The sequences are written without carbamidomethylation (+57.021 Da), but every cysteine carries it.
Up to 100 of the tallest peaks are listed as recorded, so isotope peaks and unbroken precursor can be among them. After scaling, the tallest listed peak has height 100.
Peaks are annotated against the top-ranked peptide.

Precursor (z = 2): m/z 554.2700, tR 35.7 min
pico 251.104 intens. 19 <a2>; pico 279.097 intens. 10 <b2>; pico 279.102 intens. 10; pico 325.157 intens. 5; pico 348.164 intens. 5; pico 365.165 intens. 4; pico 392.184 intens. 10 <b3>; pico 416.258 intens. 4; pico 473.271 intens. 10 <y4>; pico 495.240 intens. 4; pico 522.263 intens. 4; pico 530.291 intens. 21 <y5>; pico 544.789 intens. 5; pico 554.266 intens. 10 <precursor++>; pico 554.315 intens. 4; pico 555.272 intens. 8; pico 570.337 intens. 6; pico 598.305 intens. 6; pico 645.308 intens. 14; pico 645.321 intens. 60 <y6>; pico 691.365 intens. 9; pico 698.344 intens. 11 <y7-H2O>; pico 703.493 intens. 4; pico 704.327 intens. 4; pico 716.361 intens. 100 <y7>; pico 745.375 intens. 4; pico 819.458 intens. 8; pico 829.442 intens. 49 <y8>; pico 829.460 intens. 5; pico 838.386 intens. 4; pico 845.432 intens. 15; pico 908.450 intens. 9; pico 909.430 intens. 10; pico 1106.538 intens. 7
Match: DYLAN[Deamidated]GPTQK
Match confidence: confident
Calculated monoisotopic mass: 1106.5244 Da; Precursor error: +0.9 ppm; Intensity explained: 65%; Backbone bonds with an ion: 5 of 9; Observed mass: 1106.525 Da

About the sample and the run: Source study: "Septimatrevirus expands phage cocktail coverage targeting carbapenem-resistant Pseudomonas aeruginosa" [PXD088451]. The peptides come from proteins digested with trypsin. The peptides were measured on timsTOF HT.